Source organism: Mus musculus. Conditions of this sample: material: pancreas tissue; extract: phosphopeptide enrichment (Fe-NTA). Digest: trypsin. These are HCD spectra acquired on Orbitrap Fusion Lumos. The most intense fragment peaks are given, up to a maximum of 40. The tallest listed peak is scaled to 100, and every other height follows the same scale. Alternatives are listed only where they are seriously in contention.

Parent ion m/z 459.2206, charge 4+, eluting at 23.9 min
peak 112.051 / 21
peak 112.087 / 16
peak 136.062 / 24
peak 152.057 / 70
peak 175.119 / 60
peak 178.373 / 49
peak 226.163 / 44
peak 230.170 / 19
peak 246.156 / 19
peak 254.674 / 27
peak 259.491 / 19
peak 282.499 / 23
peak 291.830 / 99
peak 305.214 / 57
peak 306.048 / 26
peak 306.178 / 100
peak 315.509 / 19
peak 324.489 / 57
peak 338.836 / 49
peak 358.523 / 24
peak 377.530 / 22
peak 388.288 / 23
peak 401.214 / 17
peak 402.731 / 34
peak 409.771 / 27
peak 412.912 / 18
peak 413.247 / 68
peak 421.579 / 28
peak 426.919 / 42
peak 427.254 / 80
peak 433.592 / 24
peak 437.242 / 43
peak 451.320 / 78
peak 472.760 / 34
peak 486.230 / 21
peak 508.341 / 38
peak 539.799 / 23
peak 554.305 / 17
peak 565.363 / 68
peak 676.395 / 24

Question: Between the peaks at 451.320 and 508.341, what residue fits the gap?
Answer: The two peaks differ by 57.021; this matches glycine (G), residue mass 57.021.

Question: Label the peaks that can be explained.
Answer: imm(R-NH3) = 112.087 | y1^2 = 226.163 | y2^2 = 254.674 | cleaved tag = 305.214 | b4-H3PO4^2 = 402.731 | y1 = 451.320 | b5-H3PO4^2 = 486.230 | y2 = 508.341 | y3 = 565.363 | y4-H2O = 676.395

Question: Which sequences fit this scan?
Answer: (+304.21)-HRS(+79.97)HS(+79.97)AEGGK(+304.21) - 98%

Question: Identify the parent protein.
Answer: Cyclin-dependent kinase 11B (Cdk11b, P24788), residues 111 to 120.

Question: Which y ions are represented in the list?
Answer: y1, y2 and y3.

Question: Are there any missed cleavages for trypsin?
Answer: 1 altogether: after R2.

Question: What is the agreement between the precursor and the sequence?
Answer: The error is -2.6 ppm relative to the theoretical m/z of 459.2218.